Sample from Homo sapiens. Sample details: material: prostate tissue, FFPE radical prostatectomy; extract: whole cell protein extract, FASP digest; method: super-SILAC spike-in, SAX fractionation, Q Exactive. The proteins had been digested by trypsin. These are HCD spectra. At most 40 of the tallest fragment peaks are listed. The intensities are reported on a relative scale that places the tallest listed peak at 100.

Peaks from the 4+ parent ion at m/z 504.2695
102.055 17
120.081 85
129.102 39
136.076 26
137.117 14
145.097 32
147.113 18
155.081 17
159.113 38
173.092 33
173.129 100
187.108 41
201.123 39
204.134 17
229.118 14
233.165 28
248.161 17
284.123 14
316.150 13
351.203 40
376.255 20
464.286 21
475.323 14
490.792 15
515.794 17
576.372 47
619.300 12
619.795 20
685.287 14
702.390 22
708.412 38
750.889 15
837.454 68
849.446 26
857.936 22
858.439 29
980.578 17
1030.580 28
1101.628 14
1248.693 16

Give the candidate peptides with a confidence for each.
VSLDVN(deam)HFAPDELTVKTK
Match confidence: near certain

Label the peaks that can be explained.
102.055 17 imm(E)
120.081 85 imm(F)
129.102 39 y1-H2O+
136.076 26 none
137.117 14 none
145.097 32 none
147.113 18 y1+
155.081 17 none
159.113 38 y4+++
173.092 33 none
173.129 100 none
187.108 41 b2+
201.123 39 none
204.134 17 none
229.118 14 none
233.165 28 none
248.161 17 y2+
284.123 14 int. APD
316.150 13 int. SLD
351.203 40 none
376.255 20 y3+
464.286 21 none
475.323 14 y4+
490.792 15 none
515.794 17 y9++
576.372 47 y5+
619.300 12 none
619.795 20 none
685.287 14 none
702.390 22 none
708.412 38 none
750.889 15 y13++
837.454 68 none
849.446 26 none
857.936 22 y15++
858.439 29 y15++ isotope
980.578 17 none
1030.580 28 y9+
1101.628 14 none
1248.693 16 y11+

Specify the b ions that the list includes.
b2.

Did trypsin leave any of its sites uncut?
1 missed, following K16.

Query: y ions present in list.
y1, y2, y3, y4, y5, y9, y11, y13 and y15.

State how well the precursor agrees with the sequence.
The calculated m/z equals 504.2677; accordingly, the error equals +3.5 ppm.